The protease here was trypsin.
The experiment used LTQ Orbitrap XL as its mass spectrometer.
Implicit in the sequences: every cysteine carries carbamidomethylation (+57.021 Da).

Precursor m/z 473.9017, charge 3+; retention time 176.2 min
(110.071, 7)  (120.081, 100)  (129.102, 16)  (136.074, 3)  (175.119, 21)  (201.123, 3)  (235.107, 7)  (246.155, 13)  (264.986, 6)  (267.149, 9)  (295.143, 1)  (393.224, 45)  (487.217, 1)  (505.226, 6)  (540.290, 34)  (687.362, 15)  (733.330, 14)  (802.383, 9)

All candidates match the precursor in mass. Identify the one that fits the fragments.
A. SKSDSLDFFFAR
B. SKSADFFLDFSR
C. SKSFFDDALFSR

Option A: SKSDSLDFFFAR. How many b and y ions match? 8 for A, 1 for B and 1 for C.

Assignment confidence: confident, 98%
Explained peaks: y(1) = 175.119, y(2) = 246.155, y(3) = 393.224, y(4) = 540.290, y(5) = 687.362, y(6) = 802.383, b(5) = 505.226, b(7) = 733.330, b(5)-H2O = 487.217, int. SL = 201.123, int. FF-CO = 267.149, int. FF = 295.143, F immonium = 120.081